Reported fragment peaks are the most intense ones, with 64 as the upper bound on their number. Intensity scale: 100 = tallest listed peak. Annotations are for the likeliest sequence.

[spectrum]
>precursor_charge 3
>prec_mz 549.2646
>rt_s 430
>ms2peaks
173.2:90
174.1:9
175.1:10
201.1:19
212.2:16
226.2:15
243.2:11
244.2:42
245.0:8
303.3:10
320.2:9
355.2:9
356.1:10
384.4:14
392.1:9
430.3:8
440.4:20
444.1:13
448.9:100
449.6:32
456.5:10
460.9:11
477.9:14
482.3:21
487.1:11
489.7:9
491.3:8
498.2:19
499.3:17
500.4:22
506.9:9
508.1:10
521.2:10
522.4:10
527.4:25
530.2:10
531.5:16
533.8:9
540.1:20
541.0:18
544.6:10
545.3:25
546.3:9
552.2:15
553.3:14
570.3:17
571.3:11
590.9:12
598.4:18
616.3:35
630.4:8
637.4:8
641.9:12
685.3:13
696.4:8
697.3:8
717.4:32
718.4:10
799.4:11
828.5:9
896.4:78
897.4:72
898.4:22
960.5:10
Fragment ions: y2 +PK at 244.2, y5 +TAE at 545.3, y6 +A at 616.3, y7 +T at 717.4, b5 at 570.3, b13 2+ at 637.4, y2-H2O at 226.2, y3-H2O at 355.2, y5-H2O at 527.4, y6-H2O at 598.4, b4-NH3 at 482.3, b7-NH3 at 697.3, y5 13C at 546.3, y7 13C at 718.4
Candidates, best first:
1) QQNQASGSQTATAEPK, 0.90
Mods: none; Chemical formula: C65H108N22O28; Precursor error: +1.0 ppm; Matched intensity: 23%; Bonds covered: 6 of 15; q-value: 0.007; Protein: ABC-type glutathione-S-conjugate transporter (Abcc3, Q59DK8); Protein positions: 263-278; Taxon: Mus musculus

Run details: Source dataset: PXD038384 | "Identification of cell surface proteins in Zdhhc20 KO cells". The origin of the sample is Mus musculus. The sample: material: pancreatic cancer cells; genotype: wild type (parental); extract: cell surface biotinylation enrichment. Proteolysis was carried out with trypsin. Spectra from Orbitrap Fusion Lumos, fragmentation method HCD. Fragment masses are of low resolution, good to about 0.5 m/z.